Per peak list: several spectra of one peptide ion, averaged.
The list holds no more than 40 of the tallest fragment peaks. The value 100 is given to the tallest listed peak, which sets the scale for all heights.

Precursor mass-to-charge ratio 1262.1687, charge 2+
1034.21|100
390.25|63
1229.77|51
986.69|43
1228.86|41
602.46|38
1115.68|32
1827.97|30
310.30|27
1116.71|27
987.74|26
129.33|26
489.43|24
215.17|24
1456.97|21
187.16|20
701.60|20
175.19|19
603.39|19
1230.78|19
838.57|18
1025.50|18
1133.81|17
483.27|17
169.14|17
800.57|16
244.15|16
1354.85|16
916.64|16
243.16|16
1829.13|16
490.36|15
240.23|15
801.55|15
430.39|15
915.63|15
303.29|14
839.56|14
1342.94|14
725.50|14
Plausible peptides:
1. LTLEPAAGGEQN[Deamidated]ILEADVVLVSAGR - 75%
2. LTLEPAAGGEQ[Deamidated]NILEADVVLVSAGR - 20%
Positional isomers that this scan does not fully resolve.
Ions assigned (best match):
- 175.19: y1
- 303.29: y3
- 390.25: y4
- 489.43: y5
- 602.46: y6
- 701.60: y7
- 800.57: y8
- 915.63: y9
- 986.69: y10
- 1115.68: y11
- 1228.86: y12
- 1456.97: y14
- 1827.97: y18
- 1034.21: y21^2+
- 215.17: b2
- 310.30: b3-18
- 187.16: a2
- 725.50: a8
- 603.39: y6 isotope
- 987.74: y10 isotope
- 1116.71: y11 isotope
- 1829.13: y18 isotope

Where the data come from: This sample is of Zea mays origin. The spectra were recorded with HCD fragmentation. Fragment masses are of low resolution, good to about 0.5 m/z.